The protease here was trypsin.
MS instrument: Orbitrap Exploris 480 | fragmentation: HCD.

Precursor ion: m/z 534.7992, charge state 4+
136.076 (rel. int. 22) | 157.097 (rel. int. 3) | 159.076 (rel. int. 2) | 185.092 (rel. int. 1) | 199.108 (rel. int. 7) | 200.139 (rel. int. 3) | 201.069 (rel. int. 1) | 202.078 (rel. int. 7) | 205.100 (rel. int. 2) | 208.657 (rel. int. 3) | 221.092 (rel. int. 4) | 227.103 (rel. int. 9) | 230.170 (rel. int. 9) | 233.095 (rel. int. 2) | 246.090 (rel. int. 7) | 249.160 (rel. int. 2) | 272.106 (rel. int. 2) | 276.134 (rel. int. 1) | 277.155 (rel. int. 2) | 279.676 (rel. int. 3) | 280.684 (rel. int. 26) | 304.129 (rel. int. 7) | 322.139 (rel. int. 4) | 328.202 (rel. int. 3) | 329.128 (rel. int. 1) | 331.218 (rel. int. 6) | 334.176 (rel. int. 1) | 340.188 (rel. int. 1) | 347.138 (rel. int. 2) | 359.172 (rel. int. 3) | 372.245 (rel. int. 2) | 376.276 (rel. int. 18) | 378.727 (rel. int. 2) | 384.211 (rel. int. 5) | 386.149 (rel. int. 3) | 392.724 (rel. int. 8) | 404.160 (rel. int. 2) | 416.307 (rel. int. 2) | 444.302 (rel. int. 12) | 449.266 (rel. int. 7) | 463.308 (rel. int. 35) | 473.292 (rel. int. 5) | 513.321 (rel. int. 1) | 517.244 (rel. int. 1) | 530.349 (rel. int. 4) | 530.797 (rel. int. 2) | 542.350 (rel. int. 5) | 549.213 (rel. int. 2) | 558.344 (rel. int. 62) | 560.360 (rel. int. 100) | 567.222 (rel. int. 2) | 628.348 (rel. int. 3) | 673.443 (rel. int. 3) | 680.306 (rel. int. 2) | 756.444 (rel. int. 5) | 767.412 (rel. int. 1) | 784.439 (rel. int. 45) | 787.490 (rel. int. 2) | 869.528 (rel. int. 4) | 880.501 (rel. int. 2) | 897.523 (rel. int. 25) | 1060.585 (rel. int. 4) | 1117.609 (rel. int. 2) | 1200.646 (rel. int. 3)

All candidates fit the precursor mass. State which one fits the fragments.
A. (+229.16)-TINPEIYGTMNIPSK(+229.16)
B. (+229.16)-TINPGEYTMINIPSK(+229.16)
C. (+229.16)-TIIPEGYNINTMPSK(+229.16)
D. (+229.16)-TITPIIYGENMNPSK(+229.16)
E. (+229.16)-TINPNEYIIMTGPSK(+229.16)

Choice A ((+229.16)-TINPEIYGTMNIPSK(+229.16)). Counting the matched b and y ions gives 13 for A, 9 for B, 7 for C, 6 for D and 7 for E.

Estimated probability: 0.99
Matched peaks:
Imm-Y: 136.076
int. PS-CO: 157.097
int. GT: 159.076
int. PS: 185.092
int. PE-CO: 199.108
int. TM-CO: 205.100
int. YG: 221.092
int. PE: 227.103
tag ion: 230.170
int. TM: 233.095
int. MN: 246.090
int. IY-CO: 249.160
int. IY: 277.155
y3++: 280.684
int. YGT-H2O: 304.129
int. YGT: 322.139
int. TMN-H2O: 329.128
b1: 331.218
int. IYG: 334.176
int. PEI: 340.188
int. TMN: 347.138
int. MNI: 359.172
y1: 376.276
int. GTMN: 404.160
a2: 416.307
b2: 444.302
y2: 463.308
a3: 530.349
y3-H2O: 542.350
b3: 558.344
y3: 560.360
y4: 673.443
a5: 756.444
b5-NH3: 767.412
b5: 784.439
y5: 787.490
a6: 869.528
b6-NH3: 880.501
b6: 897.523
b7: 1060.585
b8: 1117.609
b9-H2O: 1200.646